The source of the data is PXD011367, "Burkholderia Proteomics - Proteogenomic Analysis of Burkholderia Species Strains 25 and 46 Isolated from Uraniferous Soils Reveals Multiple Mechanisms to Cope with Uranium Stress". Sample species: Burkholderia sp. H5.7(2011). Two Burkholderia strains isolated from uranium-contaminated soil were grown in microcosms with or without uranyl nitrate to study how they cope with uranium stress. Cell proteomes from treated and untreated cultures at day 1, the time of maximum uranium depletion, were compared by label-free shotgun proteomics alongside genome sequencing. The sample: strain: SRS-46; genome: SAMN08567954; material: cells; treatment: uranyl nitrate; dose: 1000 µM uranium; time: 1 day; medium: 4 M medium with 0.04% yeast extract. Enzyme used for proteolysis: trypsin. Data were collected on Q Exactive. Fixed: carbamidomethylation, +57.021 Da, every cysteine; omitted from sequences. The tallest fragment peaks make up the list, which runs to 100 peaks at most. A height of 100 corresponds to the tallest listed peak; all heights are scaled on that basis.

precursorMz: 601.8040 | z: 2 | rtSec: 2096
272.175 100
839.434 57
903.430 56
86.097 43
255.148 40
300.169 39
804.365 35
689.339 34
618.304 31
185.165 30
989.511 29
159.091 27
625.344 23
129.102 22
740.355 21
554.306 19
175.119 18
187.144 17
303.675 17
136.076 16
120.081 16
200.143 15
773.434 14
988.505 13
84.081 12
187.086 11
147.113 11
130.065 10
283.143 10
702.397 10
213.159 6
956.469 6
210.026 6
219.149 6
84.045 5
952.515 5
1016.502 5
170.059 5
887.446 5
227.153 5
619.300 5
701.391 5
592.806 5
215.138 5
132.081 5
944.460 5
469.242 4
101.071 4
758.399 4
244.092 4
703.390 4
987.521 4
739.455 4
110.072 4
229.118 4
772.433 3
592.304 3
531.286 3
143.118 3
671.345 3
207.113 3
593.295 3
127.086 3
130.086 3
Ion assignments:
imm Q-NH3	84.045
imm L/I	86.097
imm Q	101.071
imm W	159.091
y1	175.119
int(IV-CO)	185.165
int(IV)	213.159
a2	272.175
b2	300.169
y5-CH4SO	554.306
precursor-H2O²⁺	592.806
precursor-NH3²⁺	593.295
y5	618.304
y6-CH4SO	625.344
y6	689.339
y7	804.365
y8-CH4SO	839.434
y8	903.430
y9-CH4SO	952.515
y9	1016.502
Sequences that fit:
  WIVDAPM(+15.99)QAR, secure, 99%
Mods: oxidation on M7
Molecular formula: C53H83N15O15S
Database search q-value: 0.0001
Order taken from the database: P6-A9